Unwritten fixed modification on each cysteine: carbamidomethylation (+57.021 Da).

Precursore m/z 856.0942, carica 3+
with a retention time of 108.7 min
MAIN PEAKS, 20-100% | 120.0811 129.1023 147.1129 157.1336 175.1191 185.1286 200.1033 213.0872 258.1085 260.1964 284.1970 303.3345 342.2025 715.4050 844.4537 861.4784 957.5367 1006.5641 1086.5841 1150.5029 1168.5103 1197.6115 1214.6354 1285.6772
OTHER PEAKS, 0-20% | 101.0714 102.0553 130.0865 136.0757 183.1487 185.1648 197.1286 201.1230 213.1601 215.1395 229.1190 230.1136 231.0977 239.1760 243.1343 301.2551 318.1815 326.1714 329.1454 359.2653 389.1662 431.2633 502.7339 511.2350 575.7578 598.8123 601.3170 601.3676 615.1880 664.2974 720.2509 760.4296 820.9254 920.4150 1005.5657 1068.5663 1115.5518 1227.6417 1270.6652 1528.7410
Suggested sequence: IAVFGSDM[Oxidation]TTEIAQELENNQVLK
Confidence in the match: 99%
Precursor error: -1.0 ppm
Matched intensity: 74%
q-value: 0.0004
Precursor neutral mass: 2565.261 Da
Peak assignments: y(1) = 147.1129, y(2) = 260.1964, y(3) = 359.2653, y(5) = 601.3676, y(6) = 715.4050, y(7) = 844.4537, y(8) = 957.5367, y(9) = 1086.5841, y(10) = 1214.6354, y(11) = 1285.6772, b(2) = 185.1286, b(3) = 284.1970, b(4) = 431.2633, b(11) = 1168.5103, y(1)-H2O = 129.1023, y(1)-NH3 = 130.0865, y(9)-H2O = 1068.5663, y(10)-NH3 = 1197.6115, y(10)-H2O²⁺ = 598.8123, b(9)-H2O = 920.4150, b(11)-H2O = 1150.5029, a(2) = 157.1336, int. VL-CO = 185.1648, int. AQ = 200.1033, int. TE-H2O = 213.0872, int. VL = 213.1601, int. EI-CO = 215.1395, int. QE-CO = 230.1136, int. TE = 231.0977, int. EI = 243.1343, int. QE = 258.1085, int. AVF = 318.1815, int. AQE = 329.1454, imm(Q) = 101.0714, imm(E) = 102.0553, imm(F) = 120.0811

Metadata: The digestion used trypsin. Measurements were performed with Q Exactive HF as the instrument.